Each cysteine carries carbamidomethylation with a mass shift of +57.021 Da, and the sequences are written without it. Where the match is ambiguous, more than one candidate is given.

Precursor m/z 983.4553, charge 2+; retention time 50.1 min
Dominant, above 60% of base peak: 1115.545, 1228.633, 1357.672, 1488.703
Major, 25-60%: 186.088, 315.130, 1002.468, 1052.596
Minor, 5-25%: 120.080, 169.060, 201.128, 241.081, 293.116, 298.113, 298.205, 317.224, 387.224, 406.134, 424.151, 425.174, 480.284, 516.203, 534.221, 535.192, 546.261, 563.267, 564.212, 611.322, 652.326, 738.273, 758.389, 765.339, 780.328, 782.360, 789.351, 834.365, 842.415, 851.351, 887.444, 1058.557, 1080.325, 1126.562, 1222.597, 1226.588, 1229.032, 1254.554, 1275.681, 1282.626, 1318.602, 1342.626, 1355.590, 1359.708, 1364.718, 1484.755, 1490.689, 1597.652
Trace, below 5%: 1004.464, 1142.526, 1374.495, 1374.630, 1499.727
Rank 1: GQEYMELLDEFMYAVK
Probability: 99%
Other possibilities: nothing close
Elemental formula: C89H132N18O28S2
Calculated monoisotopic mass: 1964.8900 Da
Explained intensity: 64%
Observed mass: 1964.896 Da
Assigned peaks: y3 = 317.22, y4 = 480.28, y5 = 611.32, y6 = 758.39, y7 = 887.44, y8 = 1002.47, y9 = 1115.55, y10 = 1228.63, y11 = 1357.67, y12 = 1488.70, b2 = 186.09, b3 = 315.13, b6 = 738.27, b7 = 851.35, b11 = 1355.59, b2-NH3 = 169.06, int(EY) = 293.12, int(EYM) = 424.15, imm. F = 120.08

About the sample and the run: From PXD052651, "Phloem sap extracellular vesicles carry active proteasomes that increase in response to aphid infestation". The sample originates from Cucumis melo var. momordica. Experimental condition: material: phloem sap extracellular vesicles. Peptides were generated by digestion with trypsin. What were the spectra measured on? TripleTOF 5600.